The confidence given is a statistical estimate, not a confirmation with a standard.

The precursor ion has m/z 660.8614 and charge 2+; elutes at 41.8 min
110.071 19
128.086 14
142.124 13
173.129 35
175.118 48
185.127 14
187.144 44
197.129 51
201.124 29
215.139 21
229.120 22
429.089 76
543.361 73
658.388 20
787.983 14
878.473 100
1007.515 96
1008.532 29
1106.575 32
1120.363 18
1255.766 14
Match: LTVEGYDALALR
Confidence: 99%
Modifications: none; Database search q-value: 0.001; Order not fixed by the main ion series: L1-T2, G5-Y6, A8-L11
Ions assigned:
110.071 19 none
128.086 14 none
142.124 13 none
173.129 35 int. TV-CO
175.118 48 y1
185.127 14 int. AL
187.144 44 a2
197.129 51 b2-H2O
201.124 29 int. TV
215.139 21 b2
229.120 22 int. VE
429.089 76 none
543.361 73 y5
658.388 20 y6
787.983 14 none
878.473 100 y8
1007.515 96 y9
1008.532 29 none
1106.575 32 y10
1120.363 18 none
1255.766 14 none

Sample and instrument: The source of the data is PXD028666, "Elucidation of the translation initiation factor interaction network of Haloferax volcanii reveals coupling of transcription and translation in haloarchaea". This one is from Haloferax volcanii. Sample conditions: material: cytoplasmic extract, nickel affinity eluate; extract: His6-tag co-affinity isolation, tryptic digest. The protease here was trypsin. The instrument in this experiment was LTQ Orbitrap Velos; ions were fragmented by HCD.